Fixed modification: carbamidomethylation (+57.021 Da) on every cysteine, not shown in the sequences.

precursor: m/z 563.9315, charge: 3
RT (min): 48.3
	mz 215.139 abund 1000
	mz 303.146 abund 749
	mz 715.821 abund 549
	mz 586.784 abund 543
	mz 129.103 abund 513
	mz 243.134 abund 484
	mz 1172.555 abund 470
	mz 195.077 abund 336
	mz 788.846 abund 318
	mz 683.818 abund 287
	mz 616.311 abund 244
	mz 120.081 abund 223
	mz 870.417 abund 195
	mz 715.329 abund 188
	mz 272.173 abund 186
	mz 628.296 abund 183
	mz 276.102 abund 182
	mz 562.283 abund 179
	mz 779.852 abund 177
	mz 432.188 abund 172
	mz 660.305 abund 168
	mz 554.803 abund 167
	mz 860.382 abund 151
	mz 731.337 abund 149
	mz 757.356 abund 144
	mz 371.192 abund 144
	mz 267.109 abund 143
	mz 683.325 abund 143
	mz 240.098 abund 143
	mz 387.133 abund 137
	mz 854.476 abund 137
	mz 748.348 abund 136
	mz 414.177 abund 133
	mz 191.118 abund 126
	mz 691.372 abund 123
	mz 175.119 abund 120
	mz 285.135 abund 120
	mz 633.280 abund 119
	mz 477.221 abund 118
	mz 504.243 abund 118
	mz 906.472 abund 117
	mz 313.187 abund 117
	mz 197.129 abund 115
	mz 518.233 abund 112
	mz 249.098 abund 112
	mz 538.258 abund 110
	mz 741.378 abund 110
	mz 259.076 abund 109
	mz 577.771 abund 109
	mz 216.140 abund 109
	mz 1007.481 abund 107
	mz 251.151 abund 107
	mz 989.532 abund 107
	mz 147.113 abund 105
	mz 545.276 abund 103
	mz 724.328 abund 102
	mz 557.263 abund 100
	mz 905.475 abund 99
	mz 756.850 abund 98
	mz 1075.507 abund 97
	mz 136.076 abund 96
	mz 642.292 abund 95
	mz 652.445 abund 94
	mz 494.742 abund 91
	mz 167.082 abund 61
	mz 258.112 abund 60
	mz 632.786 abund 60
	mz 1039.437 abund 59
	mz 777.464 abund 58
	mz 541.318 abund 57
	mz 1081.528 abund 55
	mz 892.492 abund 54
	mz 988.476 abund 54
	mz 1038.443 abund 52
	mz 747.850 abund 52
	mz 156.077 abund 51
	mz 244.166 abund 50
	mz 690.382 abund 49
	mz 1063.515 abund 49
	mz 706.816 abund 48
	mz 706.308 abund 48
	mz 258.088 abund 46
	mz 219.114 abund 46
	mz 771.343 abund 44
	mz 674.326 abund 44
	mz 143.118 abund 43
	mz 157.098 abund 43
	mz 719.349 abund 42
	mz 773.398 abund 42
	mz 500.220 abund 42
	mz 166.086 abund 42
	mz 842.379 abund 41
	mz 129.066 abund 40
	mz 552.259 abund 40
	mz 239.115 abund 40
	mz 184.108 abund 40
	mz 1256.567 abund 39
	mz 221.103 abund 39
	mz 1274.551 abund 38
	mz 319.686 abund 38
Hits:
  LEQM(ox)PSKEDAIEHF, firm
Mods: oxidation on M4
Molecular formula: C73H112N18O26S
Calculated mass: 1688.7716 Da
Explained intensity: 56%
Bonds covered: 13 of 13
From protein: Poly [ADP-ribose] polymerase 1 (PARP1, P09874)
Taxon: Homo sapiens
Stretches of unproven order: none
Marked peaks: y1+ = 166.09 | y2+ = 303.15 | y3+ = 432.19 | y4+ = 545.28 | y5+ = 616.31 | y6+ = 731.34 | y7+ = 860.38 | y8+ = 988.48 | y8++ = 494.74 | y9+ = 1075.51 | y9++ = 538.26 | y10+ = 1172.56 | y10++ = 586.78 | y11++ = 660.31 | y12++ = 724.33 | y13++ = 788.85 | b2+ = 243.13 | b3+ = 371.19 | b4+ = 518.23 | y2-H2O+ = 285.14 | y3-H2O+ = 414.18 | y12-H2O++ = 715.33 | y12-NH3++ = 715.82 | y13-CH4SO++ = 756.85 | y13-H2O++ = 779.85 | b4-H2O+ = 500.22 | a2+ = 215.14 | int. EH-CO = 239.12 | int. EH-H2O = 249.10 | int. EH = 267.11 | int. QM(ox) = 276.10 | int. PSK = 313.19 | int. PSKEDA = 628.30 | imm F = 120.08 | a2+ M+1 = 216.14 | y13-CH4SO++ M+1 = 757.36

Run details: Sample organism: Homo sapiens. Sample details: method: label-free. The method of fragmentation was HCD.